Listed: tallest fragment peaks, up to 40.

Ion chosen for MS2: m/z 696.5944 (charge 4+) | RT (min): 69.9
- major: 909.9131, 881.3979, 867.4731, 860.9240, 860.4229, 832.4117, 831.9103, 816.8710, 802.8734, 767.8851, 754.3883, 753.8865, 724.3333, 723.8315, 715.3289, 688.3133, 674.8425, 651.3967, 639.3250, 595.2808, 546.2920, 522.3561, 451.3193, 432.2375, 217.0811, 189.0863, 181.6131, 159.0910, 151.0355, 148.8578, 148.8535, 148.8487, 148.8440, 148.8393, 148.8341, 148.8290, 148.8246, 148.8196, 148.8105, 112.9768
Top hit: (tmtpro)-EGRFS(ph)LDGEAWQGVSEEAK(tmtpro)
Match confidence: high
Alternative assignments: nothing close
Mods: a TMTpro tag on the N-terminus, phosphorylation on S5 and a TMTpro tag on K19 | Molecular formula: C106[13C]14H186N27[15N]4O42P | Monoisotopic mass: 2782.3460 Da | Bonds covered: 8 of 18 | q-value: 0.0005 | Protein's organism: Homo sapiens | Precursor neutral mass: 2782.348 Da | Residues the ladder does not order: E1-D7, G8-E9, Q12-V14, S15-E16
Matched peaks: 451.3193 (y1+), 522.3561 (y2+), 651.3967 (y3+), 867.4731 (y5+), 595.2808 (b7++), 688.3133 (b9++), 723.8315 (b10++), 816.8710 (b11++), 432.2375 (b5-H3PO4++), 546.2920 (b7-H3PO4++), 639.3250 (b9-H3PO4++), 674.8425 (b10-H3PO4++), 767.8851 (b11-H3PO4++), 831.9103 (b12-H3PO4++), 860.4229 (b13-H3PO4++), 189.0863 (internal SE-CO), 217.0811 (internal SE), 159.0910 (immonium W), 724.3333 (b10++ isotope), 832.4117 (b12-H3PO4++ isotope), 860.9240 (b13-H3PO4++ isotope)

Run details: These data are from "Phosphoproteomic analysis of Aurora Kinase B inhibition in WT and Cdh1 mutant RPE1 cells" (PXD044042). This sample is of Homo sapiens origin. Conditions of this sample: strain: RPE1; material: cells; tmt mix: wild type and Cdh1 mutant, barasertib and untreated. The protease here was trypsin. The instrument in this experiment was Orbitrap Eclipse; ions were fragmented by HCD.